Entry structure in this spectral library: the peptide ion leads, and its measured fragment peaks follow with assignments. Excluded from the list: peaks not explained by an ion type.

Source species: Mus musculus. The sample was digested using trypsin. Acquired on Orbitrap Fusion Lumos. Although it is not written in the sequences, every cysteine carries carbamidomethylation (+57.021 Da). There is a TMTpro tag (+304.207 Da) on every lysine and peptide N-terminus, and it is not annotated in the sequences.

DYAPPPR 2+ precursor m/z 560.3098
112.087	2	imm. R-NH3
136.075	3	imm. Y
157.108	2	y(1)-H2O
158.092	3	y(1)-NH3
167.118	2	internal PP-CO
169.097	1	internal AP
175.119	16	y(1)
195.113	8	internal PP
235.108	1	internal YA
254.161	2	y(2)-H2O
255.145	14	y(2)-NH3
272.171	6	y(2)
305.214	2	tag ion
351.213	2	y(3)-H2O
352.197	40	y(3)-NH3
369.224	10	y(3)
420.241	26	b(1)
448.266	1	y(4)-H2O
449.250	59	y(4)-NH3
466.277	57	y(4)
520.286	2	y(5)-NH3
537.313	10	y(5)
551.304	1	precursor-H2O^2
555.309	6	a(2)
583.304	31	b(2)
626.346	9	a(3)
636.330	2	b(3)-H2O
654.341	75	b(3)
700.376	100	y(6)
751.393	5	b(4)
1119.611	52	precursor
Probability correct: 99%

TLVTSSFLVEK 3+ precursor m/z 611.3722
120.081	63	imm. F
185.165	6	internal LV-CO
201.123	5	internal VT
207.113	3	internal SF-CO
213.160	3	internal LV
229.118	5	internal VE
235.107	4	internal SF
305.214	23	tag ion
406.262	10	b(1)
451.320	100	y(1)
519.346	45	b(2)
562.352	16	y(2)-H2O
580.362	75	y(2)
590.419	4	a(3)
618.414	88	b(3)
679.431	48	y(3)
701.451	7	b(4)-H2O
719.462	52	b(4)
788.483	14	b(5)-H2O
792.515	12	y(4)
806.494	8	b(5)
865.530	4	a(6)
875.515	68	b(6)-H2O
893.526	24	b(6)
1012.598	6	a(7)
1040.594	16	b(7)
1153.678	4	b(8)
Probability correct: 99%